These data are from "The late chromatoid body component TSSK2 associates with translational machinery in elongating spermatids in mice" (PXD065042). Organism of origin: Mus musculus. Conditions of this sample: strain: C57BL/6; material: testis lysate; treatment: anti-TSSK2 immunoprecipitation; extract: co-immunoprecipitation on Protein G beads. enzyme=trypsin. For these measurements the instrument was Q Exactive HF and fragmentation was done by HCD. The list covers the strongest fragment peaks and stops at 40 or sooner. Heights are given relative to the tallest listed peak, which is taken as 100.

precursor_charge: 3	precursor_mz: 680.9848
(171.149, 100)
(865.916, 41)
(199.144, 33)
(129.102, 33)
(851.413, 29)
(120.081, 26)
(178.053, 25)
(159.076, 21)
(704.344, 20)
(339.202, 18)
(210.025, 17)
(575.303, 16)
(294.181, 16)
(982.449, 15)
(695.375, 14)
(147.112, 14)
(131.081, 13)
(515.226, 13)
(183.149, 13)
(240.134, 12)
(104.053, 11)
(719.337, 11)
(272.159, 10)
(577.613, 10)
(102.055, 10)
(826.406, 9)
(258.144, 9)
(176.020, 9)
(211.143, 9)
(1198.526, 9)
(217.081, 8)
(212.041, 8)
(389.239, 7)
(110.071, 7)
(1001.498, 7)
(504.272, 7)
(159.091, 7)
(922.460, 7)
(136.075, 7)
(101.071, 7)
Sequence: QKDEQLTSEMFEADLEK
Reliability: confident
Modifications: none
Elemental formula: C86H137N21O34S
Theoretical neutral mass: 2039.9358 Da
Matched intensity: 33%
Bonds covered: 7 of 16
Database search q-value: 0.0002
From protein: G kinase-anchoring protein 1 (Gkap1, Q9JMB0)
Species: Mus musculus
Order not shown by the fragments: Q1-T7, S8-E9, A13-D14, L15-E16
Peaks accounted for: {"101.071": "a1", "102.055": "immonium E", "104.053": "immonium M", "120.081": "b2-H2O(2+)", "129.102": "y1-H2O", "147.112": "y1", "240.134": "b2-NH3", "258.144": "y2-H2O", "389.239": "y3", "575.303": "y5", "704.344": "y6", "851.413": "y7", "982.449": "y8", "1198.526": "y10"}